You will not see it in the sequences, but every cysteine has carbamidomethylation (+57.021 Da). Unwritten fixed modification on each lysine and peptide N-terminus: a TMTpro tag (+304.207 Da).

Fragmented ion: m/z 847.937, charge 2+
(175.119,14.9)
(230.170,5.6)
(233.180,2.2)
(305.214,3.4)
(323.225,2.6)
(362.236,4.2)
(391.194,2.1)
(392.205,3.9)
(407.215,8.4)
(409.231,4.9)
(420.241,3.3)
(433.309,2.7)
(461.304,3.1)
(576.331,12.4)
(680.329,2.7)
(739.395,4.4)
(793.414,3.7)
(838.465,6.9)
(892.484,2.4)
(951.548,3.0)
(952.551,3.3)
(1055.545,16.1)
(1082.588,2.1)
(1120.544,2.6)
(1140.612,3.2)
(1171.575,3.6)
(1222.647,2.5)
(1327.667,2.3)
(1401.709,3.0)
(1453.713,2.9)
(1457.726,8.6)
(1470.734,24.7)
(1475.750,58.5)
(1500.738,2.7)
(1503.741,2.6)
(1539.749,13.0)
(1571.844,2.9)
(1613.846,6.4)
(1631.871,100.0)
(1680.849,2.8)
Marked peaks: 175.119 = y1 +R, 409.231 = y3 +PH, 362.236 = b1 +G, 461.304 = b2 +V, 576.331 = b3 +D, 739.395 = b4 +Y, 838.465 = b5 +V, 951.548 = b6 +I, 1082.588 = b7 +M, 392.205 = y3-NH3, 680.329 = y6-CH4SO, 793.414 = y7-CH4SO, 892.484 = y8-CH4SO, 1055.545 = y9-CH4SO, 1222.647 = b9-CH4SO, 433.309 = a2, 305.214 = cleaved tag, 952.551 = b6 13C
Sequence: GVDYVIMGM(+15.99)PHR [0.90]; GVDYVIM(+15.99)GMPHR [0.10]
Modifications: oxidation on M9
Chemical formula: C68[13C]7H120N18[15N]2O20S2
Theoretical neutral mass: 1693.8605 Da
Bonds covered: 9 of 11
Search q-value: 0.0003
Source protein: 2-oxoglutarate dehydrogenase complex component E1 (OGDH, A0A9F2NUW0)
Location: 315-326

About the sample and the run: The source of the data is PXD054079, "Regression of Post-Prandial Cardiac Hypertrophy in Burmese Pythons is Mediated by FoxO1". The sample under study is from Python bivittatus. Ventricle lysed in SDS buffer, reduced/alkylated, SP3 digestion with Lys-C/trypsin, TMTpro 16-plex labelling, high-pH reversed-phase fractionation into 12 fractions, nano C18 LC on Q Exactive HF-X, HCD MS2 data-dependent top-15. The sample: material: heart ventricle tissue; mixed: pooled feeding timepoints (TMT multiplex). Proteins were digested with trypsin. Acquisition was done on Q Exactive HF-X. Note that fragments of known charge are reported as if singly charged.